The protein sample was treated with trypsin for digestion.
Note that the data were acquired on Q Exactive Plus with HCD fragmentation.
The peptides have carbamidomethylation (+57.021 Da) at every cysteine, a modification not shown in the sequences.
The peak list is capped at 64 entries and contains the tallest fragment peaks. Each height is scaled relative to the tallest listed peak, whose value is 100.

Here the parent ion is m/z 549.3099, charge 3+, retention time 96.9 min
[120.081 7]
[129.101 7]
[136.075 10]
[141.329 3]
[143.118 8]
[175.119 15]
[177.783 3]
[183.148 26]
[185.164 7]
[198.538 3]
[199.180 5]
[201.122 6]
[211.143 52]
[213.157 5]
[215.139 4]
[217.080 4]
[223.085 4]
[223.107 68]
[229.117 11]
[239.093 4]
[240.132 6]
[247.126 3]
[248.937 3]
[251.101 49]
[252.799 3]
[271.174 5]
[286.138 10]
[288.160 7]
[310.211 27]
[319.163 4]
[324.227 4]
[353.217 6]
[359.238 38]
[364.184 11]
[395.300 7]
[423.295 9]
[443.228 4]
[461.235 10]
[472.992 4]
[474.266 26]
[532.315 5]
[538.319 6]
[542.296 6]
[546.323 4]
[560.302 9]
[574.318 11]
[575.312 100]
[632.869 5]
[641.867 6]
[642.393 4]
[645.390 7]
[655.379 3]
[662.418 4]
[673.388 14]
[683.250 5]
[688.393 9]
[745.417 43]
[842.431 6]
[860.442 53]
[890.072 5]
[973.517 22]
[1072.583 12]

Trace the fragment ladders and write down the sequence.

The precursor is at m/z 549.3099, its charge is 3+, and its neutral mass is 1644.908 Da.

Stepping through the y ions from the C-terminus, beginning from water plus a proton (19.018):
y1 175.119: +156.101 = R
y3 359.238: +184.119 = perhaps A + L/I (order unknown)
y4 474.266: +115.028 = D
y5 575.312: +101.046 = T
y6 688.393: +113.081 = L/I
y7 745.417: +57.024 = G
y8 860.442: +115.025 = a mass that would fit D
y9 973.517: +113.075 = L/I
y10 1072.583: +99.066 = V
From: last y ion; to: whole peptide (MH+); difference: 573.33 = a stretch of undetermined residues

b ions read from the N-terminal end; the starting point is a proton (1.007):
b2 251.101: +250.094 = perhaps S + Y (order unknown)
b3 364.184: +113.083 = L/I
b4 461.235: +97.051 = P
b5 574.318: +113.083 = L/I
b6 673.388: +99.070 = V

Reading, N- to C-terminus: {250.094}LPLVL{115.025}GLTD{184.119}R (unresolved stretches are given as masses). L = Leu or Ile.

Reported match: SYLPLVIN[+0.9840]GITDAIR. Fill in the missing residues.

The gap of 250.094 is SY, calculated 250.095.
The gap of 115.025 is N[+0.9840], calculated 115.027.
The gap of 184.119 is AI, calculated 184.121.
Peptide mass: 1644.909 Da (calculated).

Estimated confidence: 0.99
Fragment matches: 575.312: y(5)+; 223.107: a(2)+; 860.442: y(8)+; 211.143: int LP; 251.101: b(2)+; 745.417: y(7)+; 359.238: y(3)+; 310.211: int PLV; 474.266: y(4)+; 183.148: int LP-CO; 973.517: y(9)+; 175.119: y(1)+; 673.388: b(6)+; 1072.583: y(10)+; 229.117: int IN[+0.9840]; 364.184: b(3)+; 574.318: b(5)+; 461.235: b(4)+; 136.075: imm(Y); 286.138: int IN[+0.9840]G; 423.295: int LPLV; 688.393: y(6)+; 645.390: a(6)+; 288.160: y(5)++; 185.164: int LV-CO; 538.319: int PLVIN[+0.9840]; 842.431: y(8)-H2O+; 641.867: y(12)++; 201.122: int IN[+0.9840]-CO; 213.157: int LV; 271.174: y(2)-NH3+; 632.869: y(12)-H2O++; 324.227: int LPL; 546.323: a(5)+; 215.139: int IT; 217.080: int TD; 443.228: b(4)-H2O+; 655.379: b(6)-H2O+